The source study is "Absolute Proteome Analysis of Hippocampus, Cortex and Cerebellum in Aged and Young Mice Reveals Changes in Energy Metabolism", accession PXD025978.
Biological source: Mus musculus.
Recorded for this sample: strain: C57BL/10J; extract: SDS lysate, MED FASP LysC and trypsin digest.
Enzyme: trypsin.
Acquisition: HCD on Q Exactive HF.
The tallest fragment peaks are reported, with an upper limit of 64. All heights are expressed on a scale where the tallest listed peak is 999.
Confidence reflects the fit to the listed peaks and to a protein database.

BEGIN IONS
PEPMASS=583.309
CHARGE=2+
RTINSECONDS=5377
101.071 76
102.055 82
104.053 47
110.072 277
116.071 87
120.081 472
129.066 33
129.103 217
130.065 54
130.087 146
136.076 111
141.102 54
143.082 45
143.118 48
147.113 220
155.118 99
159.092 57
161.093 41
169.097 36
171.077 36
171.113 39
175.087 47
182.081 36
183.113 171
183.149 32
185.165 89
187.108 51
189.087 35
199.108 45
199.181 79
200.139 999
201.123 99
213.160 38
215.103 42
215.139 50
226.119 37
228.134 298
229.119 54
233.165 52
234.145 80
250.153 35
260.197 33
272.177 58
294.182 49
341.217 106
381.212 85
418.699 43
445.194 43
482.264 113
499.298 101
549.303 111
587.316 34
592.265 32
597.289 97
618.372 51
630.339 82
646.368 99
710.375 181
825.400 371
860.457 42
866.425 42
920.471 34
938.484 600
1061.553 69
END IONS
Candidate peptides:
1) NLLDLDTFSK	high, 99%
Elemental formula: C52H84N12O18
Matched intensity: 59%
Protein's organism: Mus musculus
Observed mass: 1164.603 Da
Explained peaks:
  120.081 imm F
  129.103 y1-H2O
  130.087 y1-NH3
  147.113 y1
  200.139 a2
  201.123 internal-LD-CO
  228.134 b2
  229.119 internal-LD
  234.145 y2
  341.217 b3
  381.212 y3
  445.194 internal-DLDT
  482.264 y4
  597.289 y5
  710.375 y6
  825.400 y7
  920.471 y8-H2O
  938.484 y8